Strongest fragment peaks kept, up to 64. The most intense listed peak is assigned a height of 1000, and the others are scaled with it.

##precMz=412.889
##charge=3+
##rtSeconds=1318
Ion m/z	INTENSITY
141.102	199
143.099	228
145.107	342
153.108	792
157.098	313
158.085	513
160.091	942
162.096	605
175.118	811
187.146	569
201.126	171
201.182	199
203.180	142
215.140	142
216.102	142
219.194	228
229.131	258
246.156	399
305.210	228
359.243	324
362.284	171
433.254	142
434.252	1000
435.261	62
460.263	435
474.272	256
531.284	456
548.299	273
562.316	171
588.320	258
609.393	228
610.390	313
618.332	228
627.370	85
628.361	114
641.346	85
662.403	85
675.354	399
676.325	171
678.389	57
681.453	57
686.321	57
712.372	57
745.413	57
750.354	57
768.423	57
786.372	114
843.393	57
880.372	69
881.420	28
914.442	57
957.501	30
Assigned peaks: y1 +R at 175.118; y2 +A at 246.156; y3 +I at 359.243; y4 +D at 474.272; y5 +N at 588.320; y6 +S at 675.354; b1 +(+304.21)-E at 434.252; b2 +Q at 562.316; y2-NH3 at 229.131; y7-NH3 at 786.372
Candidate: (+304.21)-EQSNDIAR
How sure: very strong
Molecular formula: C43[13C]7H85N16[15N]O19; Intensity explained: 30%; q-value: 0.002; Protein: Chromobox protein homolog 5 (CBX5, P45973); Residues: 108-115; Order not fixed by the main ion series: none

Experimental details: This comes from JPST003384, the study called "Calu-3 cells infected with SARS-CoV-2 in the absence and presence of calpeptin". Sample origin: Homo sapiens. Sample conditions: strain: Calu-3; material: cells. Cleaved with trypsin. These spectra were measured on TripleTOF 5600.